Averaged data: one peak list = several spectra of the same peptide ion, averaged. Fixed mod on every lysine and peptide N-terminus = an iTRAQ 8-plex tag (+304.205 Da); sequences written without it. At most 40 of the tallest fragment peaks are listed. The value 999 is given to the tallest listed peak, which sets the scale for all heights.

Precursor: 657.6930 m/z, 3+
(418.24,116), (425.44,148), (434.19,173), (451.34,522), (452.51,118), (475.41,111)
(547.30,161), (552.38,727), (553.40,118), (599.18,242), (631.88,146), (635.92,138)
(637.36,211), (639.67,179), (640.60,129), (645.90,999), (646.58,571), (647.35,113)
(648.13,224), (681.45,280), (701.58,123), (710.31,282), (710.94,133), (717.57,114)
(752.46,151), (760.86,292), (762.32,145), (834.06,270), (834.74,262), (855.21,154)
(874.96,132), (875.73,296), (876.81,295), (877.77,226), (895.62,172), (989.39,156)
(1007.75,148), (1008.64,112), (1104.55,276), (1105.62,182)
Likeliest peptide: EINTLNDWETK
Confidence in the match: almost certain, 99%
Mods: only the fixed ones | Elemental formula: C73[13C]14H139N21[15N]2O28 | Monoisotopic mass: 1970.0570 Da | Intensity explained: 41% | Bonds covered: 5 of 10 | From protein: Probable steroid-binding protein 3 (MP3, Q9SK39) | Location: 77-87 | Organism: Arabidopsis thaliana
Fragment annotation:
m/z 451.34: y1
m/z 552.38: y2
m/z 681.45: y3
m/z 547.30: b2
m/z 1104.55: b7
m/z 645.90: b8++
m/z 710.31: b9++
m/z 701.58: b9-H2O++
m/z 452.51: y1 M+1
m/z 553.40: y2 M+1
m/z 1105.62: b7 M+1

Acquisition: Sample source (organism): Arabidopsis thaliana. Fragmented by CID. MS2 resolution: low (0.5 m/z tolerance).